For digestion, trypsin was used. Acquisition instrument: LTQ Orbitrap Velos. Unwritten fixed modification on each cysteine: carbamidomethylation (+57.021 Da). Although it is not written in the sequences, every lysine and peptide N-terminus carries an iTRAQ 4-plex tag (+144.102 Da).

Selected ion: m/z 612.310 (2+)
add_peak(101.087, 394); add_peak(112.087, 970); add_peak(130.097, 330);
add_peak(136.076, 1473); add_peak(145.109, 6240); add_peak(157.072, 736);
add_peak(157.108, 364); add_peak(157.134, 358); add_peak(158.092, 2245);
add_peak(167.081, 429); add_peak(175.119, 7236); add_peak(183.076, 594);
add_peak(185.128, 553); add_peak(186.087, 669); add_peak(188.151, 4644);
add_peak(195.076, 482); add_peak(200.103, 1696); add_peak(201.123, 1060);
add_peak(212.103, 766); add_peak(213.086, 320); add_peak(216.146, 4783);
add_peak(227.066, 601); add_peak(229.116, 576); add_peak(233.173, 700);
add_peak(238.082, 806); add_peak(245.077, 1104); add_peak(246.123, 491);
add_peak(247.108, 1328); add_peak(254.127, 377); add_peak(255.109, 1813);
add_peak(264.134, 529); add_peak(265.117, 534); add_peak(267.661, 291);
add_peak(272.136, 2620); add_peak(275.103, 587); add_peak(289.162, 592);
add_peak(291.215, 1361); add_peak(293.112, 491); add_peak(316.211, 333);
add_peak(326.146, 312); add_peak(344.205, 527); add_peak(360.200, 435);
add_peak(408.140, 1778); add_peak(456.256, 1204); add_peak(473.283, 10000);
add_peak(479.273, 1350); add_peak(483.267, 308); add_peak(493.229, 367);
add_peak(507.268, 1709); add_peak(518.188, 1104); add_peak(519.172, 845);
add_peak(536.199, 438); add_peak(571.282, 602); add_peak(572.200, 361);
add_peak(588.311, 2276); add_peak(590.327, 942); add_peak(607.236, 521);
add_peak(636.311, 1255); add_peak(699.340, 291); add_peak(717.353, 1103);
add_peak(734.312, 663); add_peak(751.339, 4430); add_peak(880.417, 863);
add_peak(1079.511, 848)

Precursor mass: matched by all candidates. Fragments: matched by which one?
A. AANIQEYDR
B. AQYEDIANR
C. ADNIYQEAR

Answer: B

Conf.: firm, 99%
Annotation:
y1	175.119
y2	289.162
y3	360.200
y4	473.283
y5	588.311
y6	717.353
y7	880.417
b1	216.146
b2	344.205
b3	507.268
b4	636.311
b5	751.339
y1-H2O	157.108
y1-NH3	158.092
y2-NH3	272.136
y4-NH3	456.256
y5-NH3	571.282
y6-H2O	699.340
b5-NH3	734.312
a1	188.151
a2	316.211
a3	479.273
internal IA-CO	157.134
internal IA	185.128
internal AN	186.087
internal DI-CO	201.123
internal ED-H2O	227.066
internal DI	229.116
internal ED	245.077
internal YE-CO	265.117
internal YE-H2O	275.103
internal YE	293.112
internal YED	408.140
internal QYED	536.199
immonium R-NH3	112.087
immonium Y	136.076
intact tag	145.109